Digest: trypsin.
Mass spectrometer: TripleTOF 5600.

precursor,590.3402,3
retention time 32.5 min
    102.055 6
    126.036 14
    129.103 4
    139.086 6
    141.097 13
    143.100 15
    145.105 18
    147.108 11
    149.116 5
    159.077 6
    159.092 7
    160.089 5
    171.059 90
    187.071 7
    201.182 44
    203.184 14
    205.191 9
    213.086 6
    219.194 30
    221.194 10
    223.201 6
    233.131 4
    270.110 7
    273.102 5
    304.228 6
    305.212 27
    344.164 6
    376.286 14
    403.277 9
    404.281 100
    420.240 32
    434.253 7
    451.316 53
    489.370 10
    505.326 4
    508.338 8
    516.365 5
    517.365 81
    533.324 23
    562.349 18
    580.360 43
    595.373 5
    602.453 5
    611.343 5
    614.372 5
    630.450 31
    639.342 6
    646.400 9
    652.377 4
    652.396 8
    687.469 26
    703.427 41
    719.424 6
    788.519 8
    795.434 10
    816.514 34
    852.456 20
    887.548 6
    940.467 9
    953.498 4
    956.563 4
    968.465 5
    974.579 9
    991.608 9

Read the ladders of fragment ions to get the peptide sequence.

Precursor neutral mass is 1767.999 Da (m/z 590.3402, charge state 3+).

y series, C-terminal end first, starting from the mass of water plus a proton (19.018):
y1 451.316: +432.298 = K(+304.21)
y2 508.338: +57.022 = G
y3 595.373: +87.035 = S
y4 652.396: +57.023 = G
From the end of the y ladder to the whole peptide (MH+): 1116.61 = a stretch of undetermined residues

Starting from a proton (1.007), the b series reads from the N-terminus:
b1 420.240: +419.233 = D with the terminal +304.21
b2 533.324: +113.084 = L/I
b3 646.400: +113.076 = L/I
b4 703.427: +57.027 = G
b5 816.514: +113.087 = L/I
b6 887.548: +71.034 = A

Joining the ladders at b 887.548 and y 652.396: 230.07 = maybe D + D

Partial sequence: (+304.21)-DLLGLA{230.07}GSGK(+304.21). L stands for leucine or isoleucine, which have the same mass.

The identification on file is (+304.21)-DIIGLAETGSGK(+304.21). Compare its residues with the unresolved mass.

Gap 230.07 -> ET (230.090)
Calculated mass 1768.019 Da; observed 1767.999 Da.

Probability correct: 0.99
Annotated peaks: imm. E (102.055); cleaved tag (305.212); b1 (420.240); y1 (451.316); a2 (505.326); y2 (508.338); b2 (533.324); y3 (595.373); b3 (646.400); y4 (652.396); b4 (703.427); a5 (788.519); b5 (816.514); b6 (887.548)